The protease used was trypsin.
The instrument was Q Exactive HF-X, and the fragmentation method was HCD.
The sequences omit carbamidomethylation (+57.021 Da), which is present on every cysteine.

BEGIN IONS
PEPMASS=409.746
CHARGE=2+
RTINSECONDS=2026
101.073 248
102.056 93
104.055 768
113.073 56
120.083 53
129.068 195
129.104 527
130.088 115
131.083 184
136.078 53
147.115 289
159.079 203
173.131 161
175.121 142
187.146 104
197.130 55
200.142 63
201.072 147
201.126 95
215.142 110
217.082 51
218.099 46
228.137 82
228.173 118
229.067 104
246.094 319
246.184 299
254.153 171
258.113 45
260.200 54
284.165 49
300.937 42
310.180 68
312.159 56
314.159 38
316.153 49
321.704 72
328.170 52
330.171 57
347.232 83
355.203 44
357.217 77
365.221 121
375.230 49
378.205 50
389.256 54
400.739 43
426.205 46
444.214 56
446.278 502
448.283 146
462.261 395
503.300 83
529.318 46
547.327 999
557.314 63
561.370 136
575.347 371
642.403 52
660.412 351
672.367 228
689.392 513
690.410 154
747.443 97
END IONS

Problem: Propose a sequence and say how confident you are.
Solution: ASLTGTIR 0.99

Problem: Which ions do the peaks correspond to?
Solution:
a2+ 131.083
b2+ 159.079
y1+ 175.121
b3-H2O+ 254.153
y6-H2O++ 321.704
b4-H2O+ 355.203
y7-H2O++ 365.221
y3+ 389.256
precursor-H2O++ 400.739
y4+ 446.278
y5-H2O+ 529.318
y5+ 547.327
y6-H2O+ 642.403
y6+ 660.412
y7+ 747.443

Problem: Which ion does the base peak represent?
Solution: The peak at m/z 547.327 is assigned to y5+, which represents the last 5 residues (TGTIR), charge 1+.

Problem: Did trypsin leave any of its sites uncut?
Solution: There are none.

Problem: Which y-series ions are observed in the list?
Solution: y1, y3, y4, y5, y6 and y7.

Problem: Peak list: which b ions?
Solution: b2.